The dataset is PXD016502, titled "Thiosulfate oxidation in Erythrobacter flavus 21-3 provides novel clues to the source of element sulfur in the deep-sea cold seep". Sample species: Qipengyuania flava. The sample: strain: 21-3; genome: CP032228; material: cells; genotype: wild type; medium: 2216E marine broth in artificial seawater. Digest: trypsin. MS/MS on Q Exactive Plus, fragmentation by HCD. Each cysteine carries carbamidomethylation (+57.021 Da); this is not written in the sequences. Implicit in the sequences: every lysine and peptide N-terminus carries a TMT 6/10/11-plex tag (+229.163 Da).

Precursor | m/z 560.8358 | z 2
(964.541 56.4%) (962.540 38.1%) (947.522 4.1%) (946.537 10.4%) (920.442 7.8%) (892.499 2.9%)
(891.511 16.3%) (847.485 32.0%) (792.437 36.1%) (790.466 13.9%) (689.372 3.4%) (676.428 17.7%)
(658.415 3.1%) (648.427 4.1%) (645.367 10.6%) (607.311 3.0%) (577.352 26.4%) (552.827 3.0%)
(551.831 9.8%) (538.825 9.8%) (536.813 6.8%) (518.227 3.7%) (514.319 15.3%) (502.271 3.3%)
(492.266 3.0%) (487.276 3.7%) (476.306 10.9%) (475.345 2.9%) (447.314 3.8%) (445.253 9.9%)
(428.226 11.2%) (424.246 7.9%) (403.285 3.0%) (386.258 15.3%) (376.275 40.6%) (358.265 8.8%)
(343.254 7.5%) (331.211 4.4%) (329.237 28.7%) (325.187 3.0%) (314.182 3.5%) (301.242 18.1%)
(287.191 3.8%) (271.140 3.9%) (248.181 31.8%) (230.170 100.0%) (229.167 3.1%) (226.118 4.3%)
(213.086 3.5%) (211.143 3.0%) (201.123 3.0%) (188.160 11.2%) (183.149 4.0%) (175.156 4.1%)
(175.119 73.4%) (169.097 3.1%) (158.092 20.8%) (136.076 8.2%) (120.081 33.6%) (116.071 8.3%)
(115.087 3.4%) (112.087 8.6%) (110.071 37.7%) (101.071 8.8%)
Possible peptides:
1) VFTVNGVR (confidence 0.99)
Calculated monoisotopic mass: 1119.6603 Da
Share of listed intensity explained: 53%
Backbone bonds with an ion: 7 of 7
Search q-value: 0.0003
Protein: Multifunctional 2',3'-cyclic-nucleotide 2'-phosphodiesterase/5'-nucleotidase/3'-nucleotidase (D0Y83_01405, A0A5P6NA88)
Position in protein: 176-183
Precursor neutral mass: 1119.657 Da
Order not shown by the fragments: none
Marked peaks: 230.170 [intact tag], 175.119 [y1], 792.437 [y7], 120.081 [imm(F)], 847.485 [b6], 329.237 [b1], 577.352 [b3], 158.092 [y1-NH3], 301.242 [a1], 676.428 [b4], 790.466 [b5], 428.226 [y4-NH3], 476.306 [b2], 645.367 [y6], 445.253 [y4], 551.831 [prec-H2O 2+], 112.087 [imm(R-NH3)], 331.211 [y3], 648.427 [a4], 271.140 [internal VNG], 314.182 [y3-NH3], 658.415 [b4-H2O], 201.123 [internal TV]